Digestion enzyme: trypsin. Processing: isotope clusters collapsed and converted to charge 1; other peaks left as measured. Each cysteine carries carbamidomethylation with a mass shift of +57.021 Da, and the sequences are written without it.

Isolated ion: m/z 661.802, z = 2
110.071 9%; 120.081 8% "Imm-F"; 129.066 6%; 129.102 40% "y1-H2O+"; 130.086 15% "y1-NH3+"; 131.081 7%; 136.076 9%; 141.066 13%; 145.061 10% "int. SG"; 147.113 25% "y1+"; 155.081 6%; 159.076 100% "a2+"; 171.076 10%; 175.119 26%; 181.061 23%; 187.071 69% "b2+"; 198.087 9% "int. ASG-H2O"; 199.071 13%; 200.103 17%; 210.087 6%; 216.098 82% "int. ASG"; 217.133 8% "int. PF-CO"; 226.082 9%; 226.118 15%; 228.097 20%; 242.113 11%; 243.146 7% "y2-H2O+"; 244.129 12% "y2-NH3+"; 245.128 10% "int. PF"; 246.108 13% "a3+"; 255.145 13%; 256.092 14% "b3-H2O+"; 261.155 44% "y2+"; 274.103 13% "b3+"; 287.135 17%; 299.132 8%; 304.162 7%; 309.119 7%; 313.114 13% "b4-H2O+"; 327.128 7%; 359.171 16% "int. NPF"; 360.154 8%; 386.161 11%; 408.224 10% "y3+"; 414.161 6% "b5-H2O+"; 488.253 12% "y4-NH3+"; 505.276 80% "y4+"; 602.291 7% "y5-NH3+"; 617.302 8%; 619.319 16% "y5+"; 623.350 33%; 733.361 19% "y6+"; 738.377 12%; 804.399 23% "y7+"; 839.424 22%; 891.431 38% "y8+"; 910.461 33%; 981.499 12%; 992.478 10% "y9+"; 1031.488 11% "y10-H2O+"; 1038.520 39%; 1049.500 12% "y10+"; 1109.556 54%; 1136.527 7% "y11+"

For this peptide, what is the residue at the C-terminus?
The residue is lysine (K).

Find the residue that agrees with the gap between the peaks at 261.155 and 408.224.
The observed gap, 147.069, agrees with the residue mass of phenylalanine (F), 147.068.

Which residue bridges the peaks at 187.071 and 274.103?
It works out to 87.032, which fits serine (S) (residue mass 87.032).

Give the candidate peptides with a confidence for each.
* DASGTSANNPFNK (prob. 99%)